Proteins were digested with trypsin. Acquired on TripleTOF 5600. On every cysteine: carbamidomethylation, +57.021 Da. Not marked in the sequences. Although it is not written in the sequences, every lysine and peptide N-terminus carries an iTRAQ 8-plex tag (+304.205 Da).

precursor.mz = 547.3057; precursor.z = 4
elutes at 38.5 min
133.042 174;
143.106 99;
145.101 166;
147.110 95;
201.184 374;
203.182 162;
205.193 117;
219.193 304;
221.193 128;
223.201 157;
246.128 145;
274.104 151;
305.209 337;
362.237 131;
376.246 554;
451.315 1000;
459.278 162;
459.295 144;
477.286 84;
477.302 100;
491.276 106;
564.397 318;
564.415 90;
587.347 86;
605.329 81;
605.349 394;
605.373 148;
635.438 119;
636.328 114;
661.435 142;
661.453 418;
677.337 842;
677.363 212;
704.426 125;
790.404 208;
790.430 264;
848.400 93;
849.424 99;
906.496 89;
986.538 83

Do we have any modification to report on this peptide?
Modifications to report: none.

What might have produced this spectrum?
1. ATQVSDAFCLQPLK 99%

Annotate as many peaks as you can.
| m/z | ion |
|---|---|
| 133.042 | imm(C(cam)) |
| 274.104 | internal SDA |
| 305.209 | tag ion |
| 376.246 | b1 |
| 451.315 | y1 |
| 459.295 | b2-H2O |
| 477.302 | b2 |
| 564.397 | y2 |
| 587.347 | b3-H2O |
| 605.349 | b3 |
| 661.453 | y3 |
| 704.426 | b4 |
| 906.496 | b6 |

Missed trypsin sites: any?
There are none.